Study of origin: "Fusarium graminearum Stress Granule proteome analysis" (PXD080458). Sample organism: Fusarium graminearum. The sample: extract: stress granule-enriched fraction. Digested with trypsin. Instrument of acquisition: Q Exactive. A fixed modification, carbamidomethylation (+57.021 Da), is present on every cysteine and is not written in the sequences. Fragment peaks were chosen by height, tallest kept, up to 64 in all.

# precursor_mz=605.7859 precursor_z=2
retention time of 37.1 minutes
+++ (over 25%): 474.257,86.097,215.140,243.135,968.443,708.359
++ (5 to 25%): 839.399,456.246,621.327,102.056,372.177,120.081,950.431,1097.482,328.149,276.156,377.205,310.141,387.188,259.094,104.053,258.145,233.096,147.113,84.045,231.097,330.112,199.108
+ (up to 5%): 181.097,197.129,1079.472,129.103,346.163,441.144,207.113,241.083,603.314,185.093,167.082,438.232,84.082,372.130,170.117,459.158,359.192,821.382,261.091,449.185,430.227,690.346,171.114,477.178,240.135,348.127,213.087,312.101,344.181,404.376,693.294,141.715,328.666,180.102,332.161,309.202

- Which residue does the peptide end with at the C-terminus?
  K, that is, lysine.

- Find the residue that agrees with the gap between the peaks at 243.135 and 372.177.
  They sit 129.042 apart, and that matches glutamate (E) (residue mass 129.043).

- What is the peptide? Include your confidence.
  LEEMSFPTEK, 0.99

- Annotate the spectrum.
  84.045 -> immonium E-H2O | 84.082 -> immonium K-NH3 | 86.097 -> immonium L/I | 102.056 -> immonium E | 104.053 -> immonium M | 120.081 -> immonium F | 129.103 -> y1-H2O | 147.113 -> y1 | 171.114 -> internal PT-CO | 181.097 -> internal PT-H2O | 199.108 -> internal PT | 213.087 -> internal TE-H2O | 215.140 -> a2 | 231.097 -> internal TE | 233.096 -> internal EM-CO | 241.083 -> internal EE-H2O | 243.135 -> b2 | 258.145 -> y2-H2O | 259.094 -> internal EE | 261.091 -> internal EM | 276.156 -> y2 | 310.141 -> internal PTE-H2O | 328.149 -> internal PTE | 332.161 -> internal SFP | 344.181 -> a3 | 359.192 -> y3-H2O | 372.177 -> b3 | 377.205 -> y3 | 456.246 -> y4-H2O | 474.257 -> y4 | 603.314 -> y5-H2O | 621.327 -> y5 | 690.346 -> y6-H2O | 708.359 -> y6 | 821.382 -> y7-H2O | 839.399 -> y7 | 950.431 -> y8-H2O | 968.443 -> y8 | 1079.472 -> y9-H2O | 1097.482 -> y9

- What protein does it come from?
  pyruvate dehydrogenase (acetyl-transferring) (FUG_LOCUS540531, A0A4U9F3K9, Gibberella zeae), residues 365 to 374 (not unique: other genes encoding it, 1).

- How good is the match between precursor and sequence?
  The theoretical value, m/z 605.7866, yields a relative error of -1.2 ppm.

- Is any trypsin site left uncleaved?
  No, none.

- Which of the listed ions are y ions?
  y1, y2, y3, y4, y5, y6, y7, y8 and y9.